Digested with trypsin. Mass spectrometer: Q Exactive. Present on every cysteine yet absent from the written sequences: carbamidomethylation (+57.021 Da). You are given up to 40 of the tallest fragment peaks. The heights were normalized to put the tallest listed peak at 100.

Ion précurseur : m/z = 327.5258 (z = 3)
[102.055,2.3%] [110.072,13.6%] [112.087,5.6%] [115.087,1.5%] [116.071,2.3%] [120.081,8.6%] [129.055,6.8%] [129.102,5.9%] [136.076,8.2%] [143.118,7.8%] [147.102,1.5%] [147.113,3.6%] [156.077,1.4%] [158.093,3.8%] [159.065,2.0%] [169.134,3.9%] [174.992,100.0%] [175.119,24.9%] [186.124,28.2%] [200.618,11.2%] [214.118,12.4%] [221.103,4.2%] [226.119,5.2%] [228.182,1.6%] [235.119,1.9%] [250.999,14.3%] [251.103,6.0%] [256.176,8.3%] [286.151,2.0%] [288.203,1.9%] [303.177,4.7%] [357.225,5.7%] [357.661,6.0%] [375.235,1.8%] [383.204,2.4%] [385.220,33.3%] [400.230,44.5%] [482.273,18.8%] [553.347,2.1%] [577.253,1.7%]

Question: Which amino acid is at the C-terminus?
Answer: Arginine [R].

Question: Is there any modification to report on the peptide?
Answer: Negative.

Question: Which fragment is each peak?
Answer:
175.119,y1
303.177,y2
400.230,y3
200.618,y3++
256.176,b2
385.220,b3
482.273,b4
158.093,y1-NH3
286.151,y2-NH3
383.204,y3-NH3
228.182,a2
357.225,a3
102.055,imm. E
112.087,imm. R-NH3

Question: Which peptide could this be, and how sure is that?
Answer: RVEPVPQR (confident)

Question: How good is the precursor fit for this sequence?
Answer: m/z calculated: 327.5260. Resulting error: -0.8 ppm.

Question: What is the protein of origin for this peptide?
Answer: Uncharacterized protein (OsJ_16042, B9FCB3), residues 691 to 698 (other genes whose proteins hold it: 5).